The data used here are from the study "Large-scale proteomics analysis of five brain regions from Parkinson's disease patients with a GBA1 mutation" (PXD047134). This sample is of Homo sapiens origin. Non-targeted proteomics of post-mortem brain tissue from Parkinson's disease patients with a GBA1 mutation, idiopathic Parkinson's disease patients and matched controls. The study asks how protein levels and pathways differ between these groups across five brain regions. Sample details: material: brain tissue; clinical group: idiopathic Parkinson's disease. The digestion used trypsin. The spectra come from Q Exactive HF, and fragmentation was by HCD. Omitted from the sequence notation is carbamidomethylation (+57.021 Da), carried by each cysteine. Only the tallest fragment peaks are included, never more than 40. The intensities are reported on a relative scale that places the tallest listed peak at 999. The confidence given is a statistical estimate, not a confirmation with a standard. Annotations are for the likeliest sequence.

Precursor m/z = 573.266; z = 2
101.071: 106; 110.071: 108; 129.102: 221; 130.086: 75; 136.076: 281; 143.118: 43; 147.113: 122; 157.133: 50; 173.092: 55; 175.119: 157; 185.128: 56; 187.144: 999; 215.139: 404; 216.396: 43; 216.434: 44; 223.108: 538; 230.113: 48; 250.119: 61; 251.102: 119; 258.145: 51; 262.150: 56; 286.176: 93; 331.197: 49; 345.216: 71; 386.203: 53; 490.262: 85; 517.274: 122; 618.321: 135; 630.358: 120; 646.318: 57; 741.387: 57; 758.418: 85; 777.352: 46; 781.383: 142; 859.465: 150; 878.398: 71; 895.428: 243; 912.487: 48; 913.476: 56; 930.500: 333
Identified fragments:
223.11: a(2)
136.08: Y immonium
895.43: y(7)
175.12: y(1)
781.38: y(6)
618.32: y(5)
251.10: b(2)
101.07: Q immonium
490.26: y(4)
878.40: y(7)-NH3
262.15: y(2)
Interpretation: SYNYQEVSR
Posterior probability: 0.99
Other candidates: n/a
Explained intensity: 34%
Species: Homo sapiens
Measured neutral mass: 1144.517 Da
Probably mixed in: TLATQLNQQK, charge 2, m/z 572.82; its peaks: y(1) 147.11, b(2) 215.14, b(3) 286.18, y(4) 517.27, y(5) 630.36, y(6) 758.42, y(7) 859.47, y(8) 930.50